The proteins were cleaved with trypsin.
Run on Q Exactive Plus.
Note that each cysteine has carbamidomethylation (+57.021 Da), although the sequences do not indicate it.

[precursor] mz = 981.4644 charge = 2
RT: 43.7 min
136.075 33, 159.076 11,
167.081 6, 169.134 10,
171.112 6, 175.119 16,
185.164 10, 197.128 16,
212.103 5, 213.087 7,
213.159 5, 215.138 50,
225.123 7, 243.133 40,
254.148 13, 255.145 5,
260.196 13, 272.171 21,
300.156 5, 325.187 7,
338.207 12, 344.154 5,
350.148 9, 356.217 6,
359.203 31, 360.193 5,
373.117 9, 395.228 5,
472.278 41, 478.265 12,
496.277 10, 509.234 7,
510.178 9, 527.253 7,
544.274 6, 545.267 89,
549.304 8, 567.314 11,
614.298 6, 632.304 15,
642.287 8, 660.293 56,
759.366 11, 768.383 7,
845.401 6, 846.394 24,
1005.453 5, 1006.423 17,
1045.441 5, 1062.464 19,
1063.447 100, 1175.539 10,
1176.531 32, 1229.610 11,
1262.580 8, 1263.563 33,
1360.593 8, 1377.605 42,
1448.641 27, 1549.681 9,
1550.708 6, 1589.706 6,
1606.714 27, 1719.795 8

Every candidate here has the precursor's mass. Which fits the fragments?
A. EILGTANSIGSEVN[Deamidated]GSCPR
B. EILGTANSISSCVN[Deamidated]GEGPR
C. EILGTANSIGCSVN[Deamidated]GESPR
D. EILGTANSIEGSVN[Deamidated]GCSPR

Candidate C. For the b and y ions, the match counts are 13 for A, 12 for B, 18 for C and 13 for D.

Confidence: 99%
Peaks accounted for: 175.119 is y1, 272.171 is y2, 359.203 is y3, 545.267 is y5, 660.293 is y6, 759.366 is y7, 846.394 is y8, 1006.423 is y9, 1063.447 is y10, 1176.531 is y11, 1263.563 is y12, 1377.605 is y13, 1448.641 is y14, 1549.681 is y15, 1606.714 is y16, 1719.795 is y17, 243.133 is b2, 356.217 is b3, 255.145 is y2-17, 527.253 is y5-18, 642.287 is y6-18, 1045.441 is y10-18, 225.123 is b2-18, 338.207 is b3-18, 395.228 is b4-18, 496.277 is b5-18, 567.314 is b6-18, 768.383 is b8-18, 215.138 is a2, 159.076 is internal-GT, 171.112 is internal-LG, 344.154 is internal-GTAN